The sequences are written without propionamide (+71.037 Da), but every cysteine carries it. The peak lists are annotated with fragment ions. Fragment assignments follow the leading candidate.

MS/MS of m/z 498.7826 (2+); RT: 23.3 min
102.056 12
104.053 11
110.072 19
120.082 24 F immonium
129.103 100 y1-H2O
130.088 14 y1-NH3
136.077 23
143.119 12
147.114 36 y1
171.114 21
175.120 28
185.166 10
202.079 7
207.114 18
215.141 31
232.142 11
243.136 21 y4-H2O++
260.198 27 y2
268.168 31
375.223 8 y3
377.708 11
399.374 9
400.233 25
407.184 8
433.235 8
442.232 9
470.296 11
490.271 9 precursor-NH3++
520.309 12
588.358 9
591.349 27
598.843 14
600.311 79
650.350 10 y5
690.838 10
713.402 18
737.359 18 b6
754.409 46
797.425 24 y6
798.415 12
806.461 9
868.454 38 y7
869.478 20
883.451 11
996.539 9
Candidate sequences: {"KAFFQDLK": "almost certain, 99%"}
PTMs: none
Elemental formula: C48H73N11O12
Monoisotopic mass: 995.5440 Da
Intensity explained: 36%
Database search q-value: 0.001
Observed mass: 995.551 Da

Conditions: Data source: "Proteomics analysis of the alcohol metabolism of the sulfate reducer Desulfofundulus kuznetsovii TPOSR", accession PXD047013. Origin (species): Desulfofundulus sp. TPOSR. Sample details: strain: TPOSR (DSM 110707); genome: GCF_011393055.1; material: cells; treatment: lactate (20 mM) as electron donor; time: mid-exponential phase. Enzyme: trypsin. MS2 spectra: HCD, acquired on Orbitrap Exploris 480.